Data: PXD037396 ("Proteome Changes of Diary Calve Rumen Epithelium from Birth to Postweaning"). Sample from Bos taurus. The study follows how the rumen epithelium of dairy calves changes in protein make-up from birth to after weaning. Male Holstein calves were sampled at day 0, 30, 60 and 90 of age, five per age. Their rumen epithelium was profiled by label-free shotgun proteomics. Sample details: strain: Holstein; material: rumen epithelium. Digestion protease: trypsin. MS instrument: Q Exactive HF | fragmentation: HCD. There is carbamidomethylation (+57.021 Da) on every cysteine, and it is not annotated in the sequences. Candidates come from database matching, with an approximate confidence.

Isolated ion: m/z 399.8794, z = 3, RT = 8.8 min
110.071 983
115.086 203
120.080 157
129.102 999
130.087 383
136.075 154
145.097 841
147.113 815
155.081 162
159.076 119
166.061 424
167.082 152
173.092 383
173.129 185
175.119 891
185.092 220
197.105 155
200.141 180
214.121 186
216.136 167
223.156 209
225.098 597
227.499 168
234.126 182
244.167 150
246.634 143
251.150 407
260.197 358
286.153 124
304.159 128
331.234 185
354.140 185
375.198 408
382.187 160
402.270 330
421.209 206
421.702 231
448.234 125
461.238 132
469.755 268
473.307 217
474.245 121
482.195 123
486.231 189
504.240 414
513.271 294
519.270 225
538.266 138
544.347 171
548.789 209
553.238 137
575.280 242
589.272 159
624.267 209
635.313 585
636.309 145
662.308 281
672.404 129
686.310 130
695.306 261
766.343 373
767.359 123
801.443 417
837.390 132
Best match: TASHEQAAAALK
Probability: 99%
Next best: none
Monoisotopic mass: 1196.6149 Da | Precursor mass error: +1.2 ppm | Matched intensity: 42% | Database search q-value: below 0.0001 | Protein match: Disks large homolog 1 (DLG1, A0A3Q1MC76) | Location: 522-533 | Protein's organism: Bos taurus
Identified fragments: 110.071 immonium H | 129.102 y1-H2O | 130.087 y1-NH3 | 145.097 a2 | 147.113 y1 | 155.081 b2-H2O | 173.092 b2 | 260.197 y2 | 331.234 y3 | 354.140 int. SHE | 402.270 y4 | 461.238 y9-NH3^2 | 469.755 y9^2 | 473.307 y5 | 482.195 int. SHEQ | 513.271 y10^2 | 544.347 y6 | 548.789 y11^2 | 672.404 y7 | 801.443 y8